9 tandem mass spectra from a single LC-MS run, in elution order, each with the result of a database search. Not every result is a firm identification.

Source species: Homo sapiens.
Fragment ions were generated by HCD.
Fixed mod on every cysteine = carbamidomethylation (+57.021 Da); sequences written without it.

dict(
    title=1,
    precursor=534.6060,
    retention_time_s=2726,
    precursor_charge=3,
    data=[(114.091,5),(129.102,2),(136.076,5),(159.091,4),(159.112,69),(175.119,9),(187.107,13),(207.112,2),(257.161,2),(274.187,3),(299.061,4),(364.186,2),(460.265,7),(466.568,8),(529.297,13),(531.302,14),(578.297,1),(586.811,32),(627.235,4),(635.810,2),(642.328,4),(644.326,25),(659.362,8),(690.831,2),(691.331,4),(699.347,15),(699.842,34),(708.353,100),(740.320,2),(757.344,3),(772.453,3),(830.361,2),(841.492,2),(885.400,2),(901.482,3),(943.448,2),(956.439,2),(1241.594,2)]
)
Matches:
1. SVQDDRELQAWVR - 0.99
Elemental formula: C68H108N22O23
Annotated peaks: 175.119 -> y1+, 274.187 -> y2+, 460.265 -> y3+, 531.302 -> y4+, 659.362 -> y5+, 901.482 -> y7+, 529.297 -> y8++, 586.811 -> y9++, 644.326 -> y10++, 708.353 -> y11++, 187.107 -> b2+, 830.361 -> b7+, 943.448 -> b8+, 257.161 -> y2-NH3+, 642.328 -> y5-NH3+, 578.297 -> y9-NH3++, 635.810 -> y10-NH3++, 699.347 -> y11-H2O++, 699.842 -> y11-NH3++, 159.112 -> a2+, 159.091 -> immonium W

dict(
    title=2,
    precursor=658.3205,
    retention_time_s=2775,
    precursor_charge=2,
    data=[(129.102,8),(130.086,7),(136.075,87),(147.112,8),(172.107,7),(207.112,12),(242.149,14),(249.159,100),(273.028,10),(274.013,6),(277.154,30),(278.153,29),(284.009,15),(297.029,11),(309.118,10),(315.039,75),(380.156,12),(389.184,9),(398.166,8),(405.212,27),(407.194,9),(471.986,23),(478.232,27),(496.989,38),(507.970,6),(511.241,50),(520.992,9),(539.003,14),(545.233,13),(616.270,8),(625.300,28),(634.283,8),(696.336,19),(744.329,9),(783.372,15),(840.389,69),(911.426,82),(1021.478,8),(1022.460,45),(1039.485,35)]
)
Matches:
1. YLQAGSAFAEMK - 0.99
Elemental formula: C59H90N14O18S
Annotated peaks: 147.112 -> y1+, 278.153 -> y2+, 407.194 -> y3+, 478.232 -> y4+, 625.300 -> y5+, 696.336 -> y6+, 783.372 -> y7+, 840.389 -> y8+, 911.426 -> y9+, 1039.485 -> y10+, 277.154 -> b2+, 405.212 -> b3+, 129.102 -> y1-H2O+, 130.086 -> y1-NH3+, 389.184 -> y3-H2O+, 1022.460 -> y10-NH3+, 511.241 -> y10-H2O++, 249.159 -> a2+, 242.149 -> int LQ, 136.075 -> immonium Y

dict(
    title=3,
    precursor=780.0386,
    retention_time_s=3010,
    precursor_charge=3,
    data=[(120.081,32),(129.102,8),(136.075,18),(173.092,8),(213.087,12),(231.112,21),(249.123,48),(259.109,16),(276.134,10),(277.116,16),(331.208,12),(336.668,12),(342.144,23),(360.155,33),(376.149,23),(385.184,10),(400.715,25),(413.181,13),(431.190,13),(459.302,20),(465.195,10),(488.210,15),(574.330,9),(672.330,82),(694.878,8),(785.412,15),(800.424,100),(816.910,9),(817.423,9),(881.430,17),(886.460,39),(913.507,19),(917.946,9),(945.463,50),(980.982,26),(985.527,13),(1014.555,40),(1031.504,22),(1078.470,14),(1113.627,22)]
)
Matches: unknown

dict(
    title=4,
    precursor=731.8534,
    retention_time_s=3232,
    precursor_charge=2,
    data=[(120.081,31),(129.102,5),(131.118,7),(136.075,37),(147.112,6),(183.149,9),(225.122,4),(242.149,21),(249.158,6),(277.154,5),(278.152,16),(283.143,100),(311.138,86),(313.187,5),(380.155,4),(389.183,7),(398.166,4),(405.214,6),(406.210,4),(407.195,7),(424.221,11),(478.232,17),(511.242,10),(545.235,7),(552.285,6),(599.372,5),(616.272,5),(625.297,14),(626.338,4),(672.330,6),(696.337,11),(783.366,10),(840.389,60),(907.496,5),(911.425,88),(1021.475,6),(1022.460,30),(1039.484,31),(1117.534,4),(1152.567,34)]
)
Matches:
1. FYLQAGSAFAEMK - 0.99
Elemental formula: C68H99N15O19S
Annotated peaks: 147.112 -> y1+, 278.152 -> y2+, 407.195 -> y3+, 478.232 -> y4+, 625.297 -> y5+, 696.337 -> y6+, 783.366 -> y7+, 840.389 -> y8+, 911.425 -> y9+, 1039.484 -> y10+, 1152.567 -> y11+, 311.138 -> b2+, 424.221 -> b3+, 552.285 -> b4+, 129.102 -> y1-H2O+, 389.183 -> y3-H2O+, 1021.475 -> y10-H2O+, 1022.460 -> y10-NH3+, 511.242 -> y10-H2O++, 406.210 -> b3-H2O+, 283.143 -> a2+, 242.149 -> int LQ, 249.158 -> int YL-CO, 277.154 -> int YL, 313.187 -> int LQA, 405.214 -> int YLQ, 120.081 -> immonium F, 136.075 -> immonium Y

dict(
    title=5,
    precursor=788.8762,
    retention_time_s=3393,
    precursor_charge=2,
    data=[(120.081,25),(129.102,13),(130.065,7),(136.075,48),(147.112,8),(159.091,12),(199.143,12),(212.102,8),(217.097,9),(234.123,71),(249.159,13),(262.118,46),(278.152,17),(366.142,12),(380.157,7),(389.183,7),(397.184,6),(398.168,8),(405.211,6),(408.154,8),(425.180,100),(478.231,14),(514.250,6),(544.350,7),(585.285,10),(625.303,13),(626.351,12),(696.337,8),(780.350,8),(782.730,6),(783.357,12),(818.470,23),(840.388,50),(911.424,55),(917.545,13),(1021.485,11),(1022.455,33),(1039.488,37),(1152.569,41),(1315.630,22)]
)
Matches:
1. NFYLQAGSAFAEMK - 0.99
Elemental formula: C72H105N17O21S
Annotated peaks: 147.112 -> y1+, 278.152 -> y2+, 478.231 -> y4+, 625.303 -> y5+, 696.337 -> y6+, 840.388 -> y8+, 911.424 -> y9+, 1039.488 -> y10+, 1152.569 -> y11+, 1315.630 -> y12+, 262.118 -> b2+, 425.180 -> b3+, 129.102 -> y1-H2O+, 389.183 -> y3-H2O+, 1022.455 -> y10-NH3+, 408.154 -> b3-NH3+, 234.123 -> a2+, 397.184 -> a3+, 405.211 -> int YLQ, 120.081 -> immonium F, 136.075 -> immonium Y

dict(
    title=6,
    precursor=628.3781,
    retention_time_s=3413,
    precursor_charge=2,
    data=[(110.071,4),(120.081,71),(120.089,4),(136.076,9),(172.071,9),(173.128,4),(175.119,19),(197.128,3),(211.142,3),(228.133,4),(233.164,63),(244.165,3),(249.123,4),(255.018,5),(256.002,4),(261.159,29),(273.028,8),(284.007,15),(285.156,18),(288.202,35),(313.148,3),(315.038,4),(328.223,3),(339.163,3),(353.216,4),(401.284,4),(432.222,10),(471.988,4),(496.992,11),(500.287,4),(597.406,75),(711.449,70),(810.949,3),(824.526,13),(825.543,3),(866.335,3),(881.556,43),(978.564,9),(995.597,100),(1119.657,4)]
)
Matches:
1. FLNGLNPVLIR - 0.99
Elemental formula: C59H98N16O14
Annotated peaks: 175.119 -> y1+, 288.202 -> y2+, 401.284 -> y3+, 597.406 -> y5+, 711.449 -> y6+, 824.526 -> y7+, 881.556 -> y8+, 995.597 -> y9+, 261.159 -> b2+, 432.222 -> b4+, 978.564 -> y9-NH3+, 233.164 -> a2+, 172.071 -> int NG, 197.128 -> int PV, 228.133 -> int LN, 285.156 -> int LNG, 120.081 -> immonium F

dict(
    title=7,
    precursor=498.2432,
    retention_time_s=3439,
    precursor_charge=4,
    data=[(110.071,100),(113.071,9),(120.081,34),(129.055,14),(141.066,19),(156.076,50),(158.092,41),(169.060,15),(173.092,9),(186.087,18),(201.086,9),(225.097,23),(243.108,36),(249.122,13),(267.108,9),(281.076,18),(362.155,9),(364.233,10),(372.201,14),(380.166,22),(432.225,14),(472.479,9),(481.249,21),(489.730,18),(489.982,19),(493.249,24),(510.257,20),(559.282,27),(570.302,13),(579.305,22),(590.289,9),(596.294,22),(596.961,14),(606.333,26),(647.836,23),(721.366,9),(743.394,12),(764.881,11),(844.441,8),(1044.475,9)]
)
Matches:
1. NAEFSFHEALTHLLHSH - 0.99
Elemental formula: C90H128N26O26
Annotated peaks: 156.076 -> y1+, 243.108 -> y2+, 380.166 -> y3+, 493.249 -> y4+, 606.333 -> y5+, 743.394 -> y6+, 372.201 -> y6++, 844.441 -> y7+, 579.305 -> y10++, 647.836 -> y11++, 432.225 -> y11+++, 721.366 -> y12++, 481.249 -> y12+++, 764.881 -> y13++, 510.257 -> y13+++, 559.282 -> y14+++, 186.087 -> b2+, 225.097 -> y2-H2O+, 362.155 -> y3-H2O+, 570.302 -> y10-H2O++, 169.060 -> b2-NH3+, 158.092 -> a2+, 173.092 -> int AE-CO, 201.086 -> int AE, 267.108 -> int HE, 364.233 -> int HLL, 110.071 -> immonium H, 120.081 -> immonium F

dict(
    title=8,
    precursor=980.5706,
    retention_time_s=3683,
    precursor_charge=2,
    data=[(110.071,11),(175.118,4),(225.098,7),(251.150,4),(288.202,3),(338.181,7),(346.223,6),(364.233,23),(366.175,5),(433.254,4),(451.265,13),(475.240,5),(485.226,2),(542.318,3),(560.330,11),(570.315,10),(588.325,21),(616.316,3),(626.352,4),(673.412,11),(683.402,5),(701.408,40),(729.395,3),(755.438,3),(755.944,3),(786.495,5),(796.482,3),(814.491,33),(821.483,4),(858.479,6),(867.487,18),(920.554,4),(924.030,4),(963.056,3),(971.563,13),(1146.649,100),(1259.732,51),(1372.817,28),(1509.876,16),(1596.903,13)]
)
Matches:
1. LLHSHLLPEVFTLATLR - 0.99
Elemental formula: C92H150N24O23
Annotated peaks: 175.118 -> y1+, 288.202 -> y2+, 821.483 -> y7+, 920.554 -> y8+, 1146.649 -> y10+, 1259.732 -> y11+, 1372.817 -> y12+, 1509.876 -> y13+, 755.438 -> y13++, 1596.903 -> y14+, 867.487 -> y15++, 924.030 -> y16++, 364.233 -> b3+, 451.265 -> b4+, 588.325 -> b5+, 701.408 -> b6+, 814.491 -> b7+, 858.479 -> y15-H2O++, 346.223 -> b3-H2O+, 433.254 -> b4-H2O+, 570.315 -> b5-H2O+, 683.402 -> b6-H2O+, 796.482 -> b7-H2O+, 560.330 -> a5+, 673.412 -> a6+, 786.495 -> a7+, 971.563 -> precursor-H2O++, 225.098 -> int HS, 251.150 -> int LH, 338.181 -> int LHS, 475.240 -> int LHSH, 110.071 -> immonium H, 755.944 -> y13++ M+1

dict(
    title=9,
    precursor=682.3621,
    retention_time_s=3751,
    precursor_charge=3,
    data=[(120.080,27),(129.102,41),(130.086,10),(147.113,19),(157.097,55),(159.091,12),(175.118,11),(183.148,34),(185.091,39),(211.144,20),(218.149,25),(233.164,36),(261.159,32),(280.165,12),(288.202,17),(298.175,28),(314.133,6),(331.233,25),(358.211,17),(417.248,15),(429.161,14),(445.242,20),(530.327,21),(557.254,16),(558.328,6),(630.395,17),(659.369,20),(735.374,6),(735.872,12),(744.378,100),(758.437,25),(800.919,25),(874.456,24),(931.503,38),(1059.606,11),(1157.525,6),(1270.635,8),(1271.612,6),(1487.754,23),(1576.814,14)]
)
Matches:
1. SPIFLPTDDKWDWLLAK - 0.99
Elemental formula: C99H145N21O26
Annotated peaks: 147.113 -> y1+, 218.149 -> y2+, 331.233 -> y3+, 630.395 -> y5+, 931.503 -> y7+, 1059.606 -> y8+, 1487.754 -> y12+, 744.378 -> y12++, 800.919 -> y13++, 874.456 -> y14++, 185.091 -> b2+, 298.175 -> b3+, 445.242 -> b4+, 558.328 -> b5+, 129.102 -> y1-H2O+, 130.086 -> y1-NH3+, 735.374 -> y12-H2O++, 735.872 -> y12-NH3++, 280.165 -> b3-H2O+, 157.097 -> a2+, 417.248 -> a4+, 183.148 -> int PI-CO, 211.144 -> int PI, 233.164 -> int IF-CO, 261.159 -> int IF, 314.133 -> int PTD, 358.211 -> int PIF, 429.161 -> int PTDD, 557.254 -> int PTDDK, 120.080 -> immonium F, 159.091 -> immonium W